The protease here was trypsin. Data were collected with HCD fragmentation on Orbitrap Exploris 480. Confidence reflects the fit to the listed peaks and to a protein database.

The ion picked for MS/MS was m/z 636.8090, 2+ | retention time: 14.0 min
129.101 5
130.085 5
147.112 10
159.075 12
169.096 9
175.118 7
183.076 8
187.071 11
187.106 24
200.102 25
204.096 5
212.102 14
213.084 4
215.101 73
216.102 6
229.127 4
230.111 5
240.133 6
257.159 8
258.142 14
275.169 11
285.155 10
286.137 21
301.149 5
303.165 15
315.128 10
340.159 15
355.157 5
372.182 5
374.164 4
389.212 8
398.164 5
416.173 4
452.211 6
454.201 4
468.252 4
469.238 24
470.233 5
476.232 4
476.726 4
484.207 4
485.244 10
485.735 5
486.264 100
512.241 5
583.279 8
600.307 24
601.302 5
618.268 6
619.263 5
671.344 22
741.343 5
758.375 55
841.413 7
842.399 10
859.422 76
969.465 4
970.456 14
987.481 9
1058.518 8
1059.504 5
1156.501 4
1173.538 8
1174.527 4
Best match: VDAQTSANPNQK
Match confidence: 0.99
Competing matches: none
Mods: none | Precursor mass error: -5.6 ppm | Backbone bonds with an ion: 11 of 11 | Neutral mass: 1271.603 Da
Marked peaks: 129.101 y1-18 | 130.085 y1-17 | 147.112 y1 | 159.075 SA internal | 187.071 DA internal | 187.106 a2 | 200.102 AQ internal | 212.102 NP internal | 215.101 b2 | 216.102 b2 13C | 230.111 QT internal | 257.159 y2-18 | 258.142 a3 | 275.169 y2 | 286.137 b3 | 301.149 AQT internal | 315.128 DAQ internal | 340.159 PNQ internal | 372.182 y3-17 | 374.164 TSAN internal | 389.212 y3 | 416.173 DAQT internal | 454.201 NPNQ internal | 468.252 y4-18 | 469.238 y4-17 | 485.244 y9-18(2+) | 485.735 y9-17(2+) | 486.264 y4 | 583.279 y5-17 | 600.307 y5 | 671.344 y6 | 741.343 y7-17 | 758.375 y7 | 841.413 y8-18 | 842.399 y8-17 | 859.422 y8 | 969.465 y9-18 | 970.456 y9-17 | 987.481 y9 | 1058.518 y10 | 1173.538 y11